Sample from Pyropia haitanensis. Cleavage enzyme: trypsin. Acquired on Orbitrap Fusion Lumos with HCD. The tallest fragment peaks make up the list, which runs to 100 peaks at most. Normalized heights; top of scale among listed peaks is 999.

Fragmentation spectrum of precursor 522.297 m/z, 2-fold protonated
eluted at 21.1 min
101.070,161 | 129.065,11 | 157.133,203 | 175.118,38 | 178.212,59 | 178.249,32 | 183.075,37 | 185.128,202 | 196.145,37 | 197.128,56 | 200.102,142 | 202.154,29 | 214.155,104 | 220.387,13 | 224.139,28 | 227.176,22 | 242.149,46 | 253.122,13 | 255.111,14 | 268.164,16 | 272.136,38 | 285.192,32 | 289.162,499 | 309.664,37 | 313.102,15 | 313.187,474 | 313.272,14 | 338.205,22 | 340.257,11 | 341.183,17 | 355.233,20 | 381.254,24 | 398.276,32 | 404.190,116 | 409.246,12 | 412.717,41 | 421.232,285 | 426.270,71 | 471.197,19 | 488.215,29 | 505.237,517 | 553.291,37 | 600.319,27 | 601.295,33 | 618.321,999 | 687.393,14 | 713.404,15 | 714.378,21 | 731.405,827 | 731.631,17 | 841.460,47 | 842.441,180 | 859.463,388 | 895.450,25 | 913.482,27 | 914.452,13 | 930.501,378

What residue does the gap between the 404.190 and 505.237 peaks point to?
The residue matching the gap of 101.047 is threonine (T), residue mass 101.048.

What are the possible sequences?
1. IAQILTDNR [near certain]

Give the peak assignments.
y1 +R at 175.118, y2 +N at 289.162, y3 +D at 404.190, y4 +T at 505.237, y4(2+) at 253.122, y5 +L at 618.321, y5(2+) at 309.664, y6 +I at 731.405, y7 +Q at 859.463, y8 +A at 930.501, b2 +IA at 185.128, b3 +Q at 313.187, b4 +I at 426.270, y2-NH3 at 272.136, y4-NH3 at 488.215, y5-NH3 at 601.295, y6-NH3 at 714.378, y7-H2O at 841.460, y7-NH3 at 842.441, y7-H2O(2+) at 421.232, y8-NH3 at 913.482, b4-NH3 at 409.246, a2 at 157.133, a3 at 285.192, a4 at 398.276, int. AQ at 200.102, int. QI-CO at 214.155, int. IL at 227.176, int. QI at 242.149, int. QIL at 355.233, Imm-Q at 101.070

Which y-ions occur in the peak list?
y1, y2, y3, y4, y5, y6, y7 and y8.

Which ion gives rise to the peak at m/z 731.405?
m/z: 731.405 | Ion: y6 | Description: the last 6 residues (ILTDNR), charge 1+

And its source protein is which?
Allophycocyanin alpha chain (apcA, P59856, Pyropia yezoensis), residues 39 to 47; it is shared, with other genes numbering 1.

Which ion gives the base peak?
Identity of m/z 618.321: y5 - the last 5 residues (LTDNR), charge 1+.